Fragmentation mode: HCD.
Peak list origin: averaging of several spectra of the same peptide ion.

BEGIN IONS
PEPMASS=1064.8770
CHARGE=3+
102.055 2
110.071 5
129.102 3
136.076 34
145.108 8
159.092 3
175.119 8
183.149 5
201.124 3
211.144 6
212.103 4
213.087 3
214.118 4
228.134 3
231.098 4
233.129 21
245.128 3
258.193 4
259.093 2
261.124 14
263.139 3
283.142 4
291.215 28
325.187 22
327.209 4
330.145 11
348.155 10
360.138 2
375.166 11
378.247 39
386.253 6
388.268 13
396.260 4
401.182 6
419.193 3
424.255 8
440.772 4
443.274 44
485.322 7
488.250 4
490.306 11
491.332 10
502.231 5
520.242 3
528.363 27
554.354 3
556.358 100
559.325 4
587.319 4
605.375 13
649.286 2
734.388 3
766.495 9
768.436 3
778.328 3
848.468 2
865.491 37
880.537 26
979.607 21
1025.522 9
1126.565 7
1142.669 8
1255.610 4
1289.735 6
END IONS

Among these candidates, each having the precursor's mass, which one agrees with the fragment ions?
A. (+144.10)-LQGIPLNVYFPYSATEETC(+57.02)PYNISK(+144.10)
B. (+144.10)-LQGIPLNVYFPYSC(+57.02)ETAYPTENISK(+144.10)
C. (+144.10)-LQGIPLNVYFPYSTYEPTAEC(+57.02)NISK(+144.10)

Result: A, (+144.10)-LQGIPLNVYFPYSATEETC(+57.02)PYNISK(+144.10).

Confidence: very strong
Peak annotations:
291.215,y1
378.247,y2
491.332,y3
605.375,y4
768.436,y5
865.491,y6
1025.522,y7
1126.565,y8
1255.610,y9
258.193,b1
386.253,b2
443.274,b3
556.358,b4
766.495,b6
880.537,b7
979.607,b8
1142.669,b9
1289.735,b10
848.468,y6-NH3
528.363,a4
183.149,IP-CO internal
201.124,IS internal
211.144,IP internal
213.087,TE-H2O internal
214.118,NV internal
228.134,LN internal
231.098,TE internal
233.129,PY-CO internal
245.128,FP internal
259.093,EE internal
261.124,PY internal
263.139,VY internal
325.187,PLN internal
330.145,PYS-H2O internal
348.155,PYS internal
360.138,TEE internal
375.166,PYN internal
419.193,PYSA internal
424.255,PLNV internal
488.250,PYNI internal
520.242,PYSAT internal
587.319,PLNVY internal
649.286,PYSATE internal
734.388,PLNVYF internal
102.055,imm(E)
136.076,imm(Y)
145.108,intact tag